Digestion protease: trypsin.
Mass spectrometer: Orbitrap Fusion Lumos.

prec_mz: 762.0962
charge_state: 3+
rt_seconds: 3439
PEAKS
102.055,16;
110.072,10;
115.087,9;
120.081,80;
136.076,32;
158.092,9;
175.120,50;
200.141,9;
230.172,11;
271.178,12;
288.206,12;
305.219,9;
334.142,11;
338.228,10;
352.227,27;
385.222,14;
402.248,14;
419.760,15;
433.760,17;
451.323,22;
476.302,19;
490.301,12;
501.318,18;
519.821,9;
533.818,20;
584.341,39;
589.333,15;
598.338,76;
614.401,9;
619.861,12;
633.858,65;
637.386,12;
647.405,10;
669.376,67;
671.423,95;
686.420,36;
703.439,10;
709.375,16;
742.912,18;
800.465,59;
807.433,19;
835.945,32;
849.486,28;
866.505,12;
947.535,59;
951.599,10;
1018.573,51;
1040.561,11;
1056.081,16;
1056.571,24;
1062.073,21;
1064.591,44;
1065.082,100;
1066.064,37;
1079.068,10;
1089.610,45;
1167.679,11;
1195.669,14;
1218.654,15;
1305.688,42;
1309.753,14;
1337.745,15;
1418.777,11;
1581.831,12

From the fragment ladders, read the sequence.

The precursor m/z of 762.0962 at charge 3+ translates to a neutral mass of 2283.267 Da.

In the y series, reading runs from the C-terminus and begins at water plus a proton (19.018):
y1 175.120: +156.102 = R
y2 288.206: +113.086 = L/I
y3 402.248: +114.042 = N
y4 501.318: +99.070 = V
y5 614.401: +113.083 = L/I
y6 671.423: +57.022 = G
y7 800.465: +129.042 = E
y8 947.535: +147.070 = F
y9 1018.573: +71.038 = A
y10 1089.610: +71.037 = A
y11 1218.654: +129.044 = E
y12 1305.688: +87.034 = S
y13 1418.777: +113.089 = L/I
y14 1581.831: +163.054 = Y
From the final y ion to the full peptide (MH+): 702.44 = a stretch that the mass alone does not identify

Start at 1.007 (a proton) and follow the b series from the N-terminus:
b? 703.439: +702.432 = a stretch that the mass alone does not identify
b? 866.505: +163.066 = Y
b? 1195.669: +329.164 = a stretch that the mass alone does not identify
b? 1337.745: +142.076 = tentatively A + A

Result: [702.432]YLSEAAFEGLVNLR, incomplete where a mass is shown. Read L as L or I.

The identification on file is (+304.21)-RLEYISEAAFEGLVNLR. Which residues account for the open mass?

702.432: (+304.21)-RLE, 702.435 by calculation
Peptide mass: 2283.255 Da (calculated).

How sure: 0.99
Fragment assignments:
mz,ion
102.055,Imm-E
120.081,Imm-F
136.076,Imm-Y
158.092,y(1)-17
175.120,y(1)
271.178,y(2)-17
288.206,y(2)
334.142,int FEG
352.227,b(3)(2+)
385.222,y(3)-17
402.248,y(3)
433.760,b(4)(2+)
490.301,b(5)(2+)
501.318,y(4)
533.818,b(6)(2+)
589.333,b(7)-18(2+)
598.338,b(7)(2+)
614.401,y(5)
633.858,b(8)(2+)
669.376,b(9)(2+)
671.423,y(6)
686.420,b(3)-17
703.439,b(3)
742.912,b(10)(2+)
800.465,y(7)
807.433,b(11)(2+)
835.945,b(12)(2+)
849.486,b(4)-17
866.505,b(4)
947.535,y(8)
1018.573,y(9)
1089.610,y(10)
1167.679,a(7)
1195.669,b(7)
1218.654,y(11)
1305.688,y(12)
1309.753,a(9)
1337.745,b(9)
1418.777,y(13)
1581.831,y(14)